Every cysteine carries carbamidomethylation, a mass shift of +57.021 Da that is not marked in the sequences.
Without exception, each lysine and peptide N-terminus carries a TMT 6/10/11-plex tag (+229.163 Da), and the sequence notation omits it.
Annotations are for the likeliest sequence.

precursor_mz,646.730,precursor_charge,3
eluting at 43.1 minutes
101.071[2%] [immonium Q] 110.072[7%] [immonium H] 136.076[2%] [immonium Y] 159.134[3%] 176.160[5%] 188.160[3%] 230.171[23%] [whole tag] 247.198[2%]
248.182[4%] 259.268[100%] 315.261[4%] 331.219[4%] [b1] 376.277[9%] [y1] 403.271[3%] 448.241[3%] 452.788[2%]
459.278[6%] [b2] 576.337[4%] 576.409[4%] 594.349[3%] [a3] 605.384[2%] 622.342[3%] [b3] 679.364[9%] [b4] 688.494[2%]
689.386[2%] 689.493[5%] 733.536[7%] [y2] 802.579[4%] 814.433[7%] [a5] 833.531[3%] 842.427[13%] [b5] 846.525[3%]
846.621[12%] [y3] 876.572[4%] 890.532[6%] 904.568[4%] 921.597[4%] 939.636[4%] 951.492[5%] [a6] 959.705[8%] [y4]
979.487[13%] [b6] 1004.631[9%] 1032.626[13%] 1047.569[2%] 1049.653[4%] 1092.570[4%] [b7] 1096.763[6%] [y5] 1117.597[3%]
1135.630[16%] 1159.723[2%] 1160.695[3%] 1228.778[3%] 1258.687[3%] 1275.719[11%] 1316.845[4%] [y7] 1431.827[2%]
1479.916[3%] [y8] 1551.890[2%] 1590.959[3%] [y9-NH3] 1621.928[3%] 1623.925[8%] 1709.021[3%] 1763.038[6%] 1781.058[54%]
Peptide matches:
  TQYGYHIIKK (secure, 99%)
Modified residues: only the fixed ones
Monoisotopic mass: 1937.1707 Da
Intensity explained: 31%
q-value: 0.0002
Source protein: Foldase protein PrsA (prsA, P24327)
Location: 213-222
Species: Bacillus subtilis
Measured neutral mass: 1937.168 Da

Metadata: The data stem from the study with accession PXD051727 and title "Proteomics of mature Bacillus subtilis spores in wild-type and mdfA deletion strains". Sample organism: Bacillus subtilis PY79. Conditions of this sample: strain: PY79; material: mature spores; extract: high pH reversed-phase peptide fraction; fraction: 7. Protease used: trypsin. MS used: Orbitrap Fusion.